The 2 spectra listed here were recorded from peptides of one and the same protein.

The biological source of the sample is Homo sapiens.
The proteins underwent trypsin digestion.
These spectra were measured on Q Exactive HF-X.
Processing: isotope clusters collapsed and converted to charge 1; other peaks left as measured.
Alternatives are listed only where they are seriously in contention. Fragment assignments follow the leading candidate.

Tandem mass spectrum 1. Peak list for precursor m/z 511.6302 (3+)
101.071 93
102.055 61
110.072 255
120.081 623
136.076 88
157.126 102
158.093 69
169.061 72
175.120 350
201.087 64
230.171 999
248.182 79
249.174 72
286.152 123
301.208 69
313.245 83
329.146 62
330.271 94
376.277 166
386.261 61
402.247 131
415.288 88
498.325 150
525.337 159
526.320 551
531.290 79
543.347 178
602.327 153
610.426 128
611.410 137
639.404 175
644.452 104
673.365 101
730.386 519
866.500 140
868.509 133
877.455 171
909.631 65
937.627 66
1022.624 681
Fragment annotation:
* 101.071 = a1
* 102.055 = E immonium
* 120.081 = F immonium
* 158.093 = a2
* 169.061 = b2-NH3
* 175.120 = y1
* 201.087 = internal-AE
* 230.171 = tag ion
* 286.152 = y2-NH3
* 329.146 = internal-GAAE
* 402.247 = y3
* 415.288 = internal-GK[+229.1629]
* 525.337 = b3-H2O
* 526.320 = b3-NH3
* 531.290 = y4
* 543.347 = b3
* 602.327 = y5
* 639.404 = b4-NH3
* 673.365 = y6
* 730.386 = y7
* 877.455 = y8
Possible identities:
1) QGK[+229.1629]LFGAAEVQR (prob. 99%)

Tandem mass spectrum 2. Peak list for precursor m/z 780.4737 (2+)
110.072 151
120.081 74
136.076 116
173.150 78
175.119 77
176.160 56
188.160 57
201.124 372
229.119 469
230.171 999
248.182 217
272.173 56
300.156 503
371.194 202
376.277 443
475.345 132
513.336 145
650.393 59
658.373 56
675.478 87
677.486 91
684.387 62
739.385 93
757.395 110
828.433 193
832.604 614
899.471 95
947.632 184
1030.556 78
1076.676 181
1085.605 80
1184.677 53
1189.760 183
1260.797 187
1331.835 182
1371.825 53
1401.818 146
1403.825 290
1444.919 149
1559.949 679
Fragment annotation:
* 201.124 = a2
* 229.119 = b2
* 230.171 = tag ion
* 300.156 = b3
* 371.194 = b4
* 376.277 = y1
* 475.345 = y2
* 832.604 = y3
* 947.632 = y4
* 1076.676 = y5
* 1085.605 = b8
* 1184.677 = b9
* 1189.760 = y6
* 1260.797 = y7
* 1331.835 = y8
* 1444.919 = y9
* 1559.949 = precursor
Possible identities:
1) DLAALEDK[+229.1629]VK[+229.1629] (prob. 99%)

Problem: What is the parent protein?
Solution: Spectrin alpha chain, non-erythrocytic 1 (SPTAN1, Q13813).